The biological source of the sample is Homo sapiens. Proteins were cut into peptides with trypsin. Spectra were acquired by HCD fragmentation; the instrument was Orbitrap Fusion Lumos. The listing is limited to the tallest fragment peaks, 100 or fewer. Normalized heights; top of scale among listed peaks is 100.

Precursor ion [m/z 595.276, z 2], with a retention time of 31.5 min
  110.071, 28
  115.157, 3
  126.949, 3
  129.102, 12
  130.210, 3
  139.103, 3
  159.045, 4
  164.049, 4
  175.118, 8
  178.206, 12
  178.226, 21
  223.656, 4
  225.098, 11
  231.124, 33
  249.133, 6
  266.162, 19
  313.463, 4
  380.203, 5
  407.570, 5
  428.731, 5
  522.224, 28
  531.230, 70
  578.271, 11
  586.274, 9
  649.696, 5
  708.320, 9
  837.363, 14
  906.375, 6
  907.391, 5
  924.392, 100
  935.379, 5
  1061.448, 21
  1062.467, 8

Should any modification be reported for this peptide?
Yes, it carries carbamidomethylation on C8.

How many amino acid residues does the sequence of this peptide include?
Residues: 9.

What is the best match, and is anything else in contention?
KHSEEMIC(+57.02)R
Reliability: almost certain

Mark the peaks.
175.118 y1, 708.320 y5, 837.363 y6, 924.392 y7, 1061.448 y8, 531.230 y8 2+, 266.162 b2, 906.375 y7-H2O, 522.224 y8-H2O 2+, 249.133 b2-NH3, 586.274 prec-H2O 2+, 225.098 HS internal, 110.071 immonium H

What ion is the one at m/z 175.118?
m/z 175.118 is due to y1, that is, the last residue (R), charge 1+.

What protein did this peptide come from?
E3 ubiquitin-protein ligase RNF213 (RNF213, Q63HN8), residues 2529 to 2537.